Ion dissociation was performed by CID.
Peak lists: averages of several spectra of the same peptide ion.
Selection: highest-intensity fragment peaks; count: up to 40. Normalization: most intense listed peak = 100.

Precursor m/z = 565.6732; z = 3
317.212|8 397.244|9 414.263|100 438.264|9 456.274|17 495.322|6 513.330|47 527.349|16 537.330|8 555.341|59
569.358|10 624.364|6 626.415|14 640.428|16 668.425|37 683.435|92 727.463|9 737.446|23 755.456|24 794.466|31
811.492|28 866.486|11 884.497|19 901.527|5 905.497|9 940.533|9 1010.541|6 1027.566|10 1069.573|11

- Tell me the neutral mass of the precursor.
  1693.998 Da, where the mass equals 3 times (m/z − 1.00728).

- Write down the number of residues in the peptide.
  The peptide has 16 residues.

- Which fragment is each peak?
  [(317.212, "y3"), (414.263, "y4"), (438.264, "b4-H2O"), (456.274, "b4"), (513.330, "y5"), (527.349, "a5"), (537.330, "b5-H2O"), (555.341, "b5"), (626.415, "y6"), (640.428, "a6"), (668.425, "b6"), (683.435, "y7"), (727.463, "a7"), (737.446, "b7-H2O"), (755.456, "b7"), (794.466, "y8-NH3"), (811.492, "y8"), (866.486, "b8-H2O"), (884.497, "b8"), (940.533, "y9"), (1010.541, "y10-NH3"), (1027.566, "y10"), (1069.573, "b10")]

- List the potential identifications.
  KIVDVLSEQGIVPGIK, probability 0.99

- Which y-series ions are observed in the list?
  y3, y4, y5, y6, y7, y8, y9 and y10.

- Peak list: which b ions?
  b4, b5, b6, b7, b8 and b10.

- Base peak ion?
  The ion at m/z 414.263 is y4, corresponding to the last 4 residues (PGIK), charge 1+.

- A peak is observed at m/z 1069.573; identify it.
  At m/z 1069.573: b10, corresponding to the first 10 residues (KIVDVLSEQG), charge 1+.